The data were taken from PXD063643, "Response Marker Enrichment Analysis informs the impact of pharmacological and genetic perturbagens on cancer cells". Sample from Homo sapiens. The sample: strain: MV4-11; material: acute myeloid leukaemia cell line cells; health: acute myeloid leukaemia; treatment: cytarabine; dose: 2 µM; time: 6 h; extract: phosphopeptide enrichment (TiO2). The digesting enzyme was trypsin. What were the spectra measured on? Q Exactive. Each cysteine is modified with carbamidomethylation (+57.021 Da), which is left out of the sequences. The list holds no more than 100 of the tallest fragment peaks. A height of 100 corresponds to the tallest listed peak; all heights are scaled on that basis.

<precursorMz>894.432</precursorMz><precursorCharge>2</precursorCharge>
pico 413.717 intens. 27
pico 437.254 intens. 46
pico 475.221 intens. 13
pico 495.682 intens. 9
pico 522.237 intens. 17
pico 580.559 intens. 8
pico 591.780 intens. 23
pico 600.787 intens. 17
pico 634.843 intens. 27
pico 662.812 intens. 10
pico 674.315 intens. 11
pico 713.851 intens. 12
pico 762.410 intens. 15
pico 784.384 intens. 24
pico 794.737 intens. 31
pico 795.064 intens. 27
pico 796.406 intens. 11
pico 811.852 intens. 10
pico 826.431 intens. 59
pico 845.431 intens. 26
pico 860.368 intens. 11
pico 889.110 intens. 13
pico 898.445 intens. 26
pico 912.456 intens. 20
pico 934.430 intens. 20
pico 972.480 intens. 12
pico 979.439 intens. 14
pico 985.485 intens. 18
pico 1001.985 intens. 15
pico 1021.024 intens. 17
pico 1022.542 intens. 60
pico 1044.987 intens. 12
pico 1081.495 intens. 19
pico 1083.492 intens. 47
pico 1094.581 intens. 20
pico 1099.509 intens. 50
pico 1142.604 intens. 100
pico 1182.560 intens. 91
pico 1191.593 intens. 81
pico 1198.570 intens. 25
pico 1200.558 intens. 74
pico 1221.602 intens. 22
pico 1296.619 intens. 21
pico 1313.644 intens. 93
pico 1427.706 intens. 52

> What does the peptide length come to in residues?
16 residues in total.

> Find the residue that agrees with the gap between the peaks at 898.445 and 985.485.
Between the peaks lies a gap of 87.040, matching serine (S), for which the residue mass is 87.032.

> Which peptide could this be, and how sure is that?
SIVHPSYNSNTLNNDI (prob. 99%)

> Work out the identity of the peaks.
437.254 is b(4), 475.221 is y(4), 591.780 is b(11)-H2O^2, 600.787 is b(11)^2, 784.384 is b(7), 898.445 is b(8), 985.485 is b(9), 1081.495 is b(10)-H2O, 1099.509 is b(10), 1182.560 is b(11)-H2O, 1200.558 is b(11), 1296.619 is b(12)-NH3, 1313.644 is b(12), 1427.706 is b(13)

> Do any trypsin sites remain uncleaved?
Zero.

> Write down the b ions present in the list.
b4, b7, b8, b9, b10, b11, b12 and b13.